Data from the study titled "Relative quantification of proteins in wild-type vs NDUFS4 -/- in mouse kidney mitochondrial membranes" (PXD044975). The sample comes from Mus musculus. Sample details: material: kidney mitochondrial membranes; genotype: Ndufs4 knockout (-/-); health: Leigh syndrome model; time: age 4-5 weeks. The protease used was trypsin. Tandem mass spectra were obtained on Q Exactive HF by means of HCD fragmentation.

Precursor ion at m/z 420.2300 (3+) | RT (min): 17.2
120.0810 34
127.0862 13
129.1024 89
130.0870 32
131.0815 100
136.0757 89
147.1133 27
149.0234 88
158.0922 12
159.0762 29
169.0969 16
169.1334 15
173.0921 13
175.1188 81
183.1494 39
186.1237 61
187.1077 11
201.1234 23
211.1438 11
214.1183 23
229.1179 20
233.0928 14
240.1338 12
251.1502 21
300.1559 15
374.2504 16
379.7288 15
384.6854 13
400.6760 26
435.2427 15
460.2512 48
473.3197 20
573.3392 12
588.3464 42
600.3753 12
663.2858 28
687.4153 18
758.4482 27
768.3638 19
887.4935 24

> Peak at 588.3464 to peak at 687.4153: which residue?
Gap: 99.0689 | Match: valine (V) | Residue mass: 99.0684

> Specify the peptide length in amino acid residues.
A total of 12 residues.

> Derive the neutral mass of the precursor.
1257.668 Da, obtained as 3 × (m/z − 1.00728).

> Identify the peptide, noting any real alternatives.
SANVEAVDVAKR [almost certain, 99%]

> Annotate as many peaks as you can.
131.0815  a2
158.0922  y1-NH3
159.0762  b2
175.1188  y1
300.1559  internal VEA
374.2504  y3
379.7288  y7++
435.2427  y8-H2O++
473.3197  y4
588.3464  y5
687.4153  y6
758.4482  y7
887.4935  y8